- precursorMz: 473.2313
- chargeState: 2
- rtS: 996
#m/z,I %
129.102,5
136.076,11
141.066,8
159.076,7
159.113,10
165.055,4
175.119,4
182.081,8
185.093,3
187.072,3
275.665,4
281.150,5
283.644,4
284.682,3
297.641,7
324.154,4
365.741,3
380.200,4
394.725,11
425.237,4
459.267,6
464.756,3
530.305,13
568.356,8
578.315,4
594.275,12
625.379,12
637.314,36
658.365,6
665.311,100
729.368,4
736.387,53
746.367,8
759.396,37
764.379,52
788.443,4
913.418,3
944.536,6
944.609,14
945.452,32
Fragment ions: 665.31 is b7; 736.39 is a8; 764.38 is b8; 759.40 is y7; 637.31 is a7; 945.45 is prec; 594.28 is b6; 136.08 is imm(Y); 182.08 is y1; 746.37 is b8-H2O; 297.64 is b6^2; 159.08 is a2; 281.15 is y2; 380.20 is y7^2; 324.15 is b7-H2O^2; 187.07 is b2
Likeliest peptide: GEGGRHAVY
Estimated probability: 0.99
Close rivals: nothing close
Precursor error: +1.7 ppm
Matched intensity: 72%
Bond coverage: 4 of 8
Source protein: Disintegrin and metalloproteinase domain-containing protein 8 (ADAM8, P78325)
Protein's organism: Homo sapiens
Measured neutral mass: 944.448 Da

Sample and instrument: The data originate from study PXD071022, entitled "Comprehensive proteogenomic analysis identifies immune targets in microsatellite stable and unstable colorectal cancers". The sample analysed here came from Homo sapiens. Recorded for this sample: material: primary tumor tissue (colon); clinical group: colorectal adenocarcinoma; extract: HLA class I peptides (W6/32 immunoprecipitation). Protease: none. The peptides were measured on Orbitrap Ascend.